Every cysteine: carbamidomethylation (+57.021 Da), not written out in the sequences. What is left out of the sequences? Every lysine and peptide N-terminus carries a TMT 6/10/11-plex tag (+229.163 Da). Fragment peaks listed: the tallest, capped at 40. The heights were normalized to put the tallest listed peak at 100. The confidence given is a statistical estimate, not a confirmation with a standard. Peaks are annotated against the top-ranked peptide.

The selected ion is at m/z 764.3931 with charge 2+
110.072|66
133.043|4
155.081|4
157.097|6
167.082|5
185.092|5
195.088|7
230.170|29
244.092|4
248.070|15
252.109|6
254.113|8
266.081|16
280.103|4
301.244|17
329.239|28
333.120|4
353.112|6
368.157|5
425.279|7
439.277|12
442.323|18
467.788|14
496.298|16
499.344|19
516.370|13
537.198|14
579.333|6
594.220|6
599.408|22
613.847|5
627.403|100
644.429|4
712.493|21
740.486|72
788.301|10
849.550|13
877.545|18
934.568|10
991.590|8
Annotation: 266.081 [y2 +CS] | 353.112 [y3 +S] | 537.198 [y5 +PS] | 594.220 [y6 +G] | 788.301 [y8 +HG] | 329.239 [b1 +V] | 442.323 [b2 +L] | 499.344 [b3 +G] | 627.403 [b4 +Q] | 740.486 [b5 +L] | 877.545 [b6 +H] | 439.277 [b6(2+)] | 934.568 [b7 +G] | 467.788 [b7(2+)] | 991.590 [b8 +G] | 496.298 [b8(2+)] | 248.070 [y2-H2O] | 579.333 [b10-H2O(2+)] | 301.244 [a1] | 599.408 [a4] | 712.493 [a5] | 849.550 [a6] | 155.081 [GP internal] | 157.097 [PS-CO internal] | 167.082 [PS-H2O internal] | 185.092 [PS internal] | 195.088 [HG internal] | 252.109 [HGG internal] | 110.072 [imm H] | 133.043 [imm C(cam)] | 230.170 [tag ion]
Match: VLGQLHGGPSSCS [almost certain]
Theoretical neutral mass: 1526.7714 Da; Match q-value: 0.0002; Peptide ends: one end was not made by the enzyme; Order not fixed by the main ion series: P9-S10, C12-S13

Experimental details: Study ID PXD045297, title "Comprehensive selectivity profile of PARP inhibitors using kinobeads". Taxonomy: Homo sapiens. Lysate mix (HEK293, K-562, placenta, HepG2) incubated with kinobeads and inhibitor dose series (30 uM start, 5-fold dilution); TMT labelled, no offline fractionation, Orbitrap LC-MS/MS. Conditions of this sample: material: lysate mix of HEK293, K-562, HepG2 cells and placenta; method: kinobeads pull-down, TMT labelled. Digestion: trypsin.